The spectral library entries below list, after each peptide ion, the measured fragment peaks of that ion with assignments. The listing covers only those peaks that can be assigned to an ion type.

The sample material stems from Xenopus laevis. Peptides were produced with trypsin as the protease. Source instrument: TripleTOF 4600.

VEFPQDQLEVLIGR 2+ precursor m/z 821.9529
201.122;11.4 "a_2", 215.120;2.4 "y_2-NH3", 229.119;21.6 "b_2", 232.139;11.0 "y_2", 244.094;2.9 "internal QD", 341.147;9.1 "internal PQD", 345.224;4.7 "y_3", 358.177;4.7 "b_3-H2O",
376.195;3.2 "b_3", 458.312;16.9 "y_4", 469.205;6.8 "internal PQDQ", 557.382;13.5 "y_5", 576.831;3.4 "y_10-H2O++", 582.293;2.3 "internal PQDQL", 686.427;21.1 "y_6", 799.513;17.1 "y_7",
910.543;2.3 "y_8-NH3", 927.573;25.2 "y_8", 957.476;2.3 "b_8", 1025.575;3.8 "y_9-NH3", 1042.609;37.0 "y_9", 1153.642;10.2 "y_10-NH3", 1170.667;21.9 "y_10", 1250.698;8.4 "y_11-NH3",
1267.715;100.0 "y_11", 1414.781;35.7 "y_12"
Posterior probability: 0.99

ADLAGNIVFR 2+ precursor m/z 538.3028
243.110;3.6 "internal AGN", 300.154;15.0 "b_3", 305.159;3.6 "y_2-NH3", 322.187;12.9 "y_2", 356.196;2.9 "internal LAGN", 421.256;15.7 "y_3", 445.269;2.9 "y_8++", 534.342;10.0 "y_4",
648.387;13.9 "y_5", 655.344;5.0 "b_7", 688.376;3.6 "y_6-NH3", 705.415;100.0 "y_6", 776.453;77.9 "y_7", 1004.541;1.4 "y_9"
Posterior probability: 0.99